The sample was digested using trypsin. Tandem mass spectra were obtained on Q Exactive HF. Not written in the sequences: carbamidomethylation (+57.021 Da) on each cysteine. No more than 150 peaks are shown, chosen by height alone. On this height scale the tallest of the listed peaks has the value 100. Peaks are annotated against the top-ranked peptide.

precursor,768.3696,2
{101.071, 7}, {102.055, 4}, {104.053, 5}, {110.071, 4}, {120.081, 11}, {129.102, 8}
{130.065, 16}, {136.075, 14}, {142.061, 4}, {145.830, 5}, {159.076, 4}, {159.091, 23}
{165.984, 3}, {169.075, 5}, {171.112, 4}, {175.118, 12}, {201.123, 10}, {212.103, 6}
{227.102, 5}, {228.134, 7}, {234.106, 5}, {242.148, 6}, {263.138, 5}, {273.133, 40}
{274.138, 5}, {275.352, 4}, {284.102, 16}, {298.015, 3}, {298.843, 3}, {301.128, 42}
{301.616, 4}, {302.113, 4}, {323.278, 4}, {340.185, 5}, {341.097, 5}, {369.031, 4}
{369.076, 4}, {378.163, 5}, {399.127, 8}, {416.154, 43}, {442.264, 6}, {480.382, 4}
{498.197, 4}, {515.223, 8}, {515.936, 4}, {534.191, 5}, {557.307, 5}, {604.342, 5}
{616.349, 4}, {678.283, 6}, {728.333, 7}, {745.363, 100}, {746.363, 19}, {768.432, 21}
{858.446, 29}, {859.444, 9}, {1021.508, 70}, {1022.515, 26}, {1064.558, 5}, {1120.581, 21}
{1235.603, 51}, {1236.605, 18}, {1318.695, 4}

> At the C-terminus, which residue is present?
Arginine, i.e. R.

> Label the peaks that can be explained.
y1	175.118
y6	745.363
y7	858.446
y8	1021.508
y9	1120.581
y10	1235.603
b2	301.128
b3	416.154
b4	515.223
b5	678.283
y6-NH3	728.333
b2-NH3	284.102
b3-NH3	399.127
b4-NH3	498.197
a2	273.133
int. PE	227.102
int. VY	263.138
int. WD	302.113
int. LPE	340.185
int. DVY	378.163
E immonium	102.055
Y immonium	136.075
W immonium	159.091
a2 13C	274.138
y6 13C	746.363
y7 13C	859.444
y8 13C	1022.515
y10 13C	1236.605

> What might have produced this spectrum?
- NWDVYLPELACR [near certain, 99%]